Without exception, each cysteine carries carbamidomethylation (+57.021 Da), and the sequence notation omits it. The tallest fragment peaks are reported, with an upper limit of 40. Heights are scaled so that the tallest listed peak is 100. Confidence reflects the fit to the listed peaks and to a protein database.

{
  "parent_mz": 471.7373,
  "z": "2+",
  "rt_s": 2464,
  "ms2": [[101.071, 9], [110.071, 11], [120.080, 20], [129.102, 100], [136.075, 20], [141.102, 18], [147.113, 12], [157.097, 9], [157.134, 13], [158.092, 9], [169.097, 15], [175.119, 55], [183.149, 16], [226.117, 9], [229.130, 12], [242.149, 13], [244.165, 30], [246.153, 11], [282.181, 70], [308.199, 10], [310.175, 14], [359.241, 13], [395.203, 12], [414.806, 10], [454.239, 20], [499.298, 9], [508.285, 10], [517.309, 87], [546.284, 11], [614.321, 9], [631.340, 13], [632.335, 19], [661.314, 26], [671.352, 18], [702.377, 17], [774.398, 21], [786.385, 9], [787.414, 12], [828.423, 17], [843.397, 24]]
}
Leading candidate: VGDYLYGR (near certain)
Mass error: -0.7 ppm
Matched intensity: 31%
Bonds covered: 6 of 7
From protein: Peptidase M20 dimerisation domain-containing protein (Rmet_4890, Q1LDM4)
Position in protein: 199-206
Protein's organism: Cupriavidus metallidurans
Precursor neutral mass: 941.460 Da
Marked peaks:
* 129.10 = a_2
* 136.08 = immonium Y
* 157.10 = b_2
* 158.09 = y_1-NH3
* 175.12 = y_1
* 395.20 = y_3
* 508.29 = y_4
* 671.35 = y_5
* 843.40 = y_7
Further peaks fit a co-eluting peptide: APIDLEER, 2+, precursor 471.75. Ions: b_2 169.10, b_3 282.18, y_4 546.28, y_5 661.31, y_6 774.40

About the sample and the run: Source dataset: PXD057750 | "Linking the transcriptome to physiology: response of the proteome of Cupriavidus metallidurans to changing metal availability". Sampled organism(s): Cupriavidus metallidurans CH34. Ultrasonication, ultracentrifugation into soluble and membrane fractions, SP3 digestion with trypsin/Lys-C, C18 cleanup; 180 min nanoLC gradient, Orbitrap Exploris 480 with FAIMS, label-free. The sample: medium: Tris-buffered mineral salt medium with sodium gluconate. Cleavage enzyme: trypsin. Instrument = Orbitrap Exploris 480; fragmentation = HCD.